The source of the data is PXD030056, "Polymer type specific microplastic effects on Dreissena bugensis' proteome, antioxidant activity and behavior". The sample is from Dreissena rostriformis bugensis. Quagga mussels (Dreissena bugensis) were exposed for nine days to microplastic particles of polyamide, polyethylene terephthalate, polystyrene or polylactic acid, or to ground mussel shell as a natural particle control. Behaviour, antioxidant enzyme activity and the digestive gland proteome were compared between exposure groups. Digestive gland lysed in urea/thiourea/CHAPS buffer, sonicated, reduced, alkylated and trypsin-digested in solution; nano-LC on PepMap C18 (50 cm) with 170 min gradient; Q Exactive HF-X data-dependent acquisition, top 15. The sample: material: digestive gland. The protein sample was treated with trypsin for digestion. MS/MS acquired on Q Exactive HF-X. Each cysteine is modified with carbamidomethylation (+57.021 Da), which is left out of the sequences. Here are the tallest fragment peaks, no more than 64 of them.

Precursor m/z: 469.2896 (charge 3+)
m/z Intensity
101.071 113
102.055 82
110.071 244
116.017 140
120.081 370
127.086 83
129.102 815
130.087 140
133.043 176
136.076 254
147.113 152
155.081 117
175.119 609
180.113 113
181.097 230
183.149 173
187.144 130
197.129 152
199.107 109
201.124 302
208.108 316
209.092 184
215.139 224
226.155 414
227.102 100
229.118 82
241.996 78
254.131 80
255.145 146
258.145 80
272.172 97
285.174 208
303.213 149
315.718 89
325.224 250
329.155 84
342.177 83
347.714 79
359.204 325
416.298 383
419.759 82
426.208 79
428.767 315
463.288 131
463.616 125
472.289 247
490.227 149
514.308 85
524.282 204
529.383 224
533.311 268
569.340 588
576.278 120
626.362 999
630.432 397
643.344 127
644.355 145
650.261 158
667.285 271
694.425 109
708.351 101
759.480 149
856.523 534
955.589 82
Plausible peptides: {"QPPKVPETLLKR": 0.99}
PTMs: none
Elemental formula: C64H112N18O17
Monoisotopic mass: 1404.8453 Da
Precursor error: +1.2 ppm
From protein: Large ribosomal subunit protein uL30 (DPMN_069956, A0A9D3Z553)
Position in protein: 6-17
Precursor neutral mass: 1404.847 Da
What each peak is: a1 101.071; immonium E 102.055; y1 175.119; b2-H2O 208.108; b2-NH3 209.092; y2 303.213; y5++ 315.718; int. PKV 325.224; y3 416.298; y7-H2O++ 419.759; y7++ 428.767; precursor-H2O+++ 463.288; precursor-NH3+++ 463.616; y4 529.383; b5-NH3 533.311; y5 630.432; y6 759.480; y7 856.523; y8 955.589